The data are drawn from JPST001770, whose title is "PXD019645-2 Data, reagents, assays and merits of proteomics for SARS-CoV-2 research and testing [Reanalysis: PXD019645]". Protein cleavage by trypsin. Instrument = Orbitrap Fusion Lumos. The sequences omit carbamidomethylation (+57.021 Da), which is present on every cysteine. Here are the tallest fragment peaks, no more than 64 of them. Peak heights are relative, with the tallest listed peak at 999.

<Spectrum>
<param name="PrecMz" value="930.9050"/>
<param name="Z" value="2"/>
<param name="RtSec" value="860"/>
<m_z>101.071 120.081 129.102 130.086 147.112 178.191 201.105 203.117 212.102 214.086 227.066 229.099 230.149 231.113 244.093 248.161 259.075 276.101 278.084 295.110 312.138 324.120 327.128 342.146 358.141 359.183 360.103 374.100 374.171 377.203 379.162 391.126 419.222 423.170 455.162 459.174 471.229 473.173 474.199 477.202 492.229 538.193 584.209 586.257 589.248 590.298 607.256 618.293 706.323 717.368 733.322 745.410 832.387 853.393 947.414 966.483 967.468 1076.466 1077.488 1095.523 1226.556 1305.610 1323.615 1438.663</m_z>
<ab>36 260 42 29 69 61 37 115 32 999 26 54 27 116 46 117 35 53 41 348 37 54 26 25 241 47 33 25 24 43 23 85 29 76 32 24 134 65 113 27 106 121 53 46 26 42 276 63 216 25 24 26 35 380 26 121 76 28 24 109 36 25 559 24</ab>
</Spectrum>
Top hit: FM[Oxidation]QDPMEIFVDDETK
Certainty: 0.99
Mods: oxidation on M2
Molecular formula: C81H121N17O29S2
Monoisotopic mass: 1859.7958 Da
Error: -0.2 ppm
Explained intensity: 67%
Precursor neutral mass: 1859.795 Da
Order not shown by the fragments: F1-M2
Peaks accounted for: immonium Q 101.071 | immonium F 120.081 | y1-H2O 129.102 | y1-NH3 130.086 | y1 147.112 | int. PM-CO 201.105 | int. PM 229.099 | y2-H2O 230.149 | b2-CH4SO 231.113 | int. QD 244.093 | y2 248.161 | int. M[Oxidation]Q 276.101 | b2 295.110 | int. PME 358.141 | int. DDE 360.103 | int. MEI 374.171 | y3 377.203 | int. M[Oxidation]QD 391.126 | b3 423.170 | int. VDDE 459.174 | int. PMEI 471.229 | int. DPME 473.173 | b4-CH4SO 474.199 | y4 492.229 | b4 538.193 | y5-H2O 589.248 | y5 607.256 | int. PMEIF 618.293 | y6 706.323 | int. PMEIFV 717.368 | y7 853.393 | y8 966.483 | y9 1095.523 | y10 1226.556 | y11-H2O 1305.610 | y11 1323.615